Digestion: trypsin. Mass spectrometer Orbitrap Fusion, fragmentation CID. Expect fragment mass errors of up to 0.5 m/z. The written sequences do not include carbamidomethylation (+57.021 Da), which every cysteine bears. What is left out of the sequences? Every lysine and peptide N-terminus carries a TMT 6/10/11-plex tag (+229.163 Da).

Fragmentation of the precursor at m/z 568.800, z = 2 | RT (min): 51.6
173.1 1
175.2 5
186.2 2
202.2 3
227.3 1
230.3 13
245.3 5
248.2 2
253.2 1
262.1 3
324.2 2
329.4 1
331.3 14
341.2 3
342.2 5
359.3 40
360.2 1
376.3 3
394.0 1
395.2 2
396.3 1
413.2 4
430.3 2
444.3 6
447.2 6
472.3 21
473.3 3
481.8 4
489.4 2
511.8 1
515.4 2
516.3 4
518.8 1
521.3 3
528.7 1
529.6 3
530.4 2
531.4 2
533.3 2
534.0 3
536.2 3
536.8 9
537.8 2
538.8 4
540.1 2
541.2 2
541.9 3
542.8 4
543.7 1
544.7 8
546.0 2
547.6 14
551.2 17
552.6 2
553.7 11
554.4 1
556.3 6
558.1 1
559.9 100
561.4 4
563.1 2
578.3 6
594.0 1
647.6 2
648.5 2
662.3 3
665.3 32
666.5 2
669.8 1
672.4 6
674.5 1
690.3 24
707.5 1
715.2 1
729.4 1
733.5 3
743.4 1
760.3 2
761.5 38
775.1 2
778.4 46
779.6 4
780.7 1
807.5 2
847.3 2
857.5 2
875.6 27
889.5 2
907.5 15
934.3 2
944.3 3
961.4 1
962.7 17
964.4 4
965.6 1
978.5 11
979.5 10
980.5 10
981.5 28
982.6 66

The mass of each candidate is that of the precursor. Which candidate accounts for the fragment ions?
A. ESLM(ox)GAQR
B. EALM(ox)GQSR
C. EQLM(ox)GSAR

Candidate B, EALM(ox)GQSR. Matches (b and y ions) = 5 for A, 12 for B and 5 for C.

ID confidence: 95%
Fragment matches:
- 175.2: y1
- 262.1: y2
- 447.2: y4
- 778.4: y7
- 359.3: b1
- 690.3: b4
- 875.6: b6
- 962.7: b7
- 760.3: y7-H2O
- 672.4: b4-H2O
- 944.3: b7-H2O
- 331.3: a1
- 515.4: a3
- 559.9: precursor-H2O²⁺
- 360.2: b1 iso1
- 779.6: y7 iso1